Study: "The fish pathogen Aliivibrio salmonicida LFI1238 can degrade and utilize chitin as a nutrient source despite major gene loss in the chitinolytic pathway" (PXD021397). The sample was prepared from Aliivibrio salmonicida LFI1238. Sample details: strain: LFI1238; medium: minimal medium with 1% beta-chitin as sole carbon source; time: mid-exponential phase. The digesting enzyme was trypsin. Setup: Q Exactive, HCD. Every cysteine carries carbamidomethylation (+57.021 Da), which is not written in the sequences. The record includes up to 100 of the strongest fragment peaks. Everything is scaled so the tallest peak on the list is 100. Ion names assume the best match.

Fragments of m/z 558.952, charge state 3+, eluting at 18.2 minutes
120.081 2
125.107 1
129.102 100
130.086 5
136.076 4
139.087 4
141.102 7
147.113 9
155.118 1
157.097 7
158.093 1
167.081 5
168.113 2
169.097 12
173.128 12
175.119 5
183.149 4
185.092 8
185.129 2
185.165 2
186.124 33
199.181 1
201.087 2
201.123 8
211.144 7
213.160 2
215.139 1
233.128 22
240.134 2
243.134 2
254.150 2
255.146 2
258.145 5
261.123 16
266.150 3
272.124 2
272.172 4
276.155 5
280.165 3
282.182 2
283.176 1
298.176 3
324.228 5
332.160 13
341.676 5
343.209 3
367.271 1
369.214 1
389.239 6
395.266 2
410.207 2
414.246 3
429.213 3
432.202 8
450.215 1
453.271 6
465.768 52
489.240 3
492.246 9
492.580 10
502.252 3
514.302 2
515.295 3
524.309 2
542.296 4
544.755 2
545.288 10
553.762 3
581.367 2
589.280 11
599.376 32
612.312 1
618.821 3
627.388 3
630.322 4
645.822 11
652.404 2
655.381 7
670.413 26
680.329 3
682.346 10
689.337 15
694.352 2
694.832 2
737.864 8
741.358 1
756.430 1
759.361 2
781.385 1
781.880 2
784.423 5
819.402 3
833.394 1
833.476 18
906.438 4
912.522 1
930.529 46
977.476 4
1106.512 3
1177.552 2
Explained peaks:
689.337 → y(12)²⁺
173.128 → a(2)
645.822 → y(11)²⁺
589.280 → y(10)²⁺
682.346 → y(5)
545.288 → y(4)
492.580 → y(13)³⁺+i
492.246 → y(13)³⁺
201.123 → b(2)
432.202 → y(3)
737.864 → y(13)²⁺
341.676 → y(5)²⁺
175.119 → y(1)
977.476 → y(8)
272.172 → y(2)
906.438 → y(7)
819.402 → y(6)
280.165 → b(3)-H2O
489.240 → y(8)²⁺
553.762 → y(9)²⁺
298.176 → b(3)
1106.512 → y(9)
680.329 → y(12)-H2O²⁺
410.207 → y(6)²⁺
544.755 → y(9)-H2O²⁺
781.880 → y(14)²⁺+i
1177.552 → y(10)
255.146 → y(2)-NH3
272.124 → int. SPS
781.385 → y(14)²⁺
369.214 → int. PSLA
158.093 → y(1)-NH3
Interpretation: LSPSLAEASHHICPR (confidence 0.99)
Modified residues: only the fixed ones; Formula: C71H115N23O22S; Theoretical neutral mass: 1673.8308 Da; Bond coverage: 14 of 14; Protein match: Ribonuclease E (rne, B6EIZ2); Location: 391-405; Order taken from the database: none
Likely co-fragmented peptide: GKPYAPLLEK [z=2] - y(1) 147.113, b(2) 186.124, y(2) 276.155, b(3) 283.176, y(3) 389.239, y(5) 599.376, y(6) 670.413, y(7) 833.476, y(8) 930.529